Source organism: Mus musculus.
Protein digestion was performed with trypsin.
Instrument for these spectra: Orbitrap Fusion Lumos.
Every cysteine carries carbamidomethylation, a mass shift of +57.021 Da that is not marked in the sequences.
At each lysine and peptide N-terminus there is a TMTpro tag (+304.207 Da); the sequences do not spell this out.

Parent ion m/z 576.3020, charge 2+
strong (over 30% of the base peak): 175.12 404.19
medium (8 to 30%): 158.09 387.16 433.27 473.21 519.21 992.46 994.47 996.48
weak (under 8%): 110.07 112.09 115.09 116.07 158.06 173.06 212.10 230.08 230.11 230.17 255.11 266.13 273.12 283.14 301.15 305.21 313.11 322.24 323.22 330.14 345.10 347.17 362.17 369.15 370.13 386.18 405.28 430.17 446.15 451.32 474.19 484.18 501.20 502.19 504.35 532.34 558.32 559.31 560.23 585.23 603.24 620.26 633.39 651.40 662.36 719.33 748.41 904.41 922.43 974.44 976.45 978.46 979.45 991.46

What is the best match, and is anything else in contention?
* QVTN(+0.98)GGDR (0.99)

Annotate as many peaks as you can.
{"y_1+ +R": 175.12, "y_3+ +GD": 347.17, "y_4+ +G": 404.19, "y_5+ +N(+0.98)": 519.21, "y_6+ +T": 620.26, "y_7+ +V": 719.33, "b_1+ +Q": 433.27, "b_2+ +V": 532.34, "b_3+ +T": 633.39, "b_4+ +N(+0.98)": 748.41, "y_1-NH3+": 158.09, "y_2-NH3+": 273.12, "y_3-NH3+": 330.14, "y_4-H2O+": 386.18, "y_4-NH3+": 387.16, "y_5-H2O+": 501.20, "y_5-NH3+": 502.19, "y_6-NH3+": 603.24, "a_1+": 405.28, "a_2+": 504.35, "int. N(+0.98)G": 173.06, "int. N(+0.98)GG": 230.08, "int. N(+0.98)GGD": 345.10, "imm(R-NH3)": 112.09, "whole tag": 305.21}

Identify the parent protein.
Neuroblastoma amplified sequence (Nbas, E9Q411), residues 284 to 291.

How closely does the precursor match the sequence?
Calc. m/z 576.3024, error -0.7 ppm.